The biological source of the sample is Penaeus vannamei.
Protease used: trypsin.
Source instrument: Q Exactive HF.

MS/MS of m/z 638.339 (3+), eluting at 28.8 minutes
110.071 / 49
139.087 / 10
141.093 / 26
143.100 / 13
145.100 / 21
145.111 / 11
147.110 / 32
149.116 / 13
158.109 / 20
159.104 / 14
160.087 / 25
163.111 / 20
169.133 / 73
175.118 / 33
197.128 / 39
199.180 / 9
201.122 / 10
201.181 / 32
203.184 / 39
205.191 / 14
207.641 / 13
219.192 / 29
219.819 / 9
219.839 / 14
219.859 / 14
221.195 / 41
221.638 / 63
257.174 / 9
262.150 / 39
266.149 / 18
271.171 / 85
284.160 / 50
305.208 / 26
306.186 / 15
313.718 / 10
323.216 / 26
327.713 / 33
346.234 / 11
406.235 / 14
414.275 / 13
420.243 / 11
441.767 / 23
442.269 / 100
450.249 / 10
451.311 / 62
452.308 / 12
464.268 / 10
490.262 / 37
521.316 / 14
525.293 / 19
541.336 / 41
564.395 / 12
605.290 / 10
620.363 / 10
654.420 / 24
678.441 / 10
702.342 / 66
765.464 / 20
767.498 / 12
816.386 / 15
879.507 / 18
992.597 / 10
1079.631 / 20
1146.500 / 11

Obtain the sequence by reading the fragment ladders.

The precursor at m/z 638.339 with charge 3+ has a neutral mass of 1911.995 Da.

y fragments, read from the C-terminus, starting with one water and one proton (19.018):
y1 175.118: +156.100 = R
y2 262.150: +87.032 = S
y4 490.262: +228.112 = a gap that fits D + L/I, or E + V, or M + P (order open)
y5 605.290: +115.028 = D
y6 702.342: +97.052 = P
y7 816.386: +114.044 = N
y 1146.500: +330.114 = a gap, not read here
What remains between the final y ion and the whole peptide (MH+)? 766.50 = a gap, not read here

b ladder, read from the N-terminal end, beginning with a proton (1.007):
b1 442.269: +441.262 = H with the terminal +304.21
b2 541.336: +99.067 = V
b3 654.420: +113.084 = L/I
b4 767.498: +113.078 = L/I

Together the steps give [iTRAQ8plex]-HVLL[gap 330.114]NPD[gap 228.112]SR, with each open stretch written as its mass. Any L could be I.

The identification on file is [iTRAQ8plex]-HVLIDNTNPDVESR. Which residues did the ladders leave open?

DNT weighs 330.118, for the gap of 330.114.
VE weighs 228.111, for the gap of 228.112.
Its calculated mass is 1911.996 Da, and the precursor gives 1911.995.

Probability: 99%
Fragment assignments:
  175.118 y1
  262.150 y2
  490.262 y4
  605.290 y5
  702.342 y6
  816.386 y7
  1146.500 y10
  442.269 b1
  221.638 b1^2
  541.336 b2
  271.171 b2^2
  654.420 b3
  327.713 b3^2
  767.498 b4
  441.767 b5^2
  414.275 a1
  110.071 Imm-H